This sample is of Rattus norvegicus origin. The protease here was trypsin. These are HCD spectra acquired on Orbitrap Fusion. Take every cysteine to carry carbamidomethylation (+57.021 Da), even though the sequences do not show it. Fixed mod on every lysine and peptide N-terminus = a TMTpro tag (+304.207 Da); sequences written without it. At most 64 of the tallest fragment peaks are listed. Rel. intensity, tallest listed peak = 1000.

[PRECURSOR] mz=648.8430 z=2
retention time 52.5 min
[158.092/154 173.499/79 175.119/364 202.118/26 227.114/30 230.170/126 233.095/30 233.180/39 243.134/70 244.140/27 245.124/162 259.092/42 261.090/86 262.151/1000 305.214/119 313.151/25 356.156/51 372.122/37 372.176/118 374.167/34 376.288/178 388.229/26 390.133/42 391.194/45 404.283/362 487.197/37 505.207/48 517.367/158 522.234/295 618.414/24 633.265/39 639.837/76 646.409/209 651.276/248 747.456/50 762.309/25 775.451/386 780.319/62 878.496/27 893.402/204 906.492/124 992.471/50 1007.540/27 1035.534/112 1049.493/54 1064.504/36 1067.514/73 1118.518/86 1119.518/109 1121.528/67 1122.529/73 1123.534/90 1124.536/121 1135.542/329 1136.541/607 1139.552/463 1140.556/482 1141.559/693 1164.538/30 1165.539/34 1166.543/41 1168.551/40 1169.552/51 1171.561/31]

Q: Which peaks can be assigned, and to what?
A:
175.119 y1 +R
262.151 y2 +S
391.194 y3 +E
522.234 y4 +M
651.276 y5 +E
780.319 y6 +E
893.402 y7 +L
404.283 b1 +V
517.367 b2 +L
646.409 b3 +E
775.451 b4 +E
906.492 b5 +M
1035.534 b6 +E
158.092 y1-NH3
244.140 y2-H2O
245.124 y2-NH3
374.167 y3-NH3
505.207 y4-NH3
633.265 y5-H2O
762.309 y6-H2O
376.288 a1
618.414 a3
747.456 a4
878.496 a5
1007.540 a6
639.837 precursor-H2O^2
233.095 int EM-CO
243.134 int LE
259.092 int EE
261.090 int EM
372.122 int EEM-H2O
372.176 int LEE
390.133 int EEM
305.214 whole tag

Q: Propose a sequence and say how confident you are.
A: VLEEMESR, 0.99